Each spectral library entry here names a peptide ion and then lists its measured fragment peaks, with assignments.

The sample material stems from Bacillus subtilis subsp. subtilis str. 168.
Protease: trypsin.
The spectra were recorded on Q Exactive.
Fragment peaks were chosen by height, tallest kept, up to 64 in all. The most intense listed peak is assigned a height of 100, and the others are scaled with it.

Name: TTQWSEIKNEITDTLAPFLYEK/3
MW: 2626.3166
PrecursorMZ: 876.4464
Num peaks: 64
101.072 29 imm. Q
102.056 5 imm. E
120.081 18 imm. F
129.102 31 y1-H2O
130.066 5 y2-NH3^2+
130.087 17 y1-NH3
136.076 15 imm. Y
141.066 4
143.118 7
147.113 12 y1
157.098 6
159.092 12 imm. W
173.129 7
175.107 13 a2
185.092 18 b2-H2O
185.166 5
187.145 10 IT-CO internal
201.124 8
203.103 11 b2
215.139 10 IT internal
217.083 15 SE internal
217.134 7 PF-CO internal
229.119 5
230.115 9 TQ internal
243.138 5
244.094 9 NE internal
245.129 15 PF internal
258.146 6 y2-H2O
276.155 12 y2
286.179 5 TLA internal
287.150 5
300.120 6 TDT-H2O internal
313.151 18 b3-H2O
318.131 8 TDT internal
331.161 11 b3
358.213 16 PFL internal
429.250 5 LAPF internal
439.220 24 y3
485.275 5 EIKN internal
517.243 12 b4
552.301 8 y4
630.345 5
650.317 8 PFLYE internal
784.380 5
796.425 100 y6
816.411 7
867.462 57 y7
892.455 5
979.471 8
980.539 19 y8
1081.588 14 y9
1142.524 6
1196.630 17 y10
1217.585 25 b10
1248.469 6
1248.487 6
1249.485 7
1297.673 16 y11
1298.653 13
1330.673 5 b11
1331.650 5
1338.660 13
1647.783 5 b14
1752.938 10
Match confidence: confident, 99%

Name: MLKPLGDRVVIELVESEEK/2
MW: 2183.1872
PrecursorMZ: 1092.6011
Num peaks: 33
129.103 16 y1-H2O
130.087 1 y1-NH3
147.113 2 y1
217.138 2 a2
242.187 1
258.146 3 y2-H2O
276.156 4 y2
387.188 2 y3-H2O
405.201 1 y3
492.231 6 y4
621.275 5 y5
720.345 1 y6
782.481 1 b14^2+
833.436 2 y7
1075.565 1 y9
1084.589 2
1085.074 1
1109.650 1 b10
1222.745 2 b11
1351.774 1 b12
1351.785 2
1464.864 4 b13
1563.920 2 b14
1692.971 2 b15
1692.987 4
1780.013 1 b16
1811.958 2
1811.979 8 y16
1909.049 2 b17
1940.081 2 y17
2039.087 2
2166.189 5
2184.198 100 parent
Match confidence: confident, 99%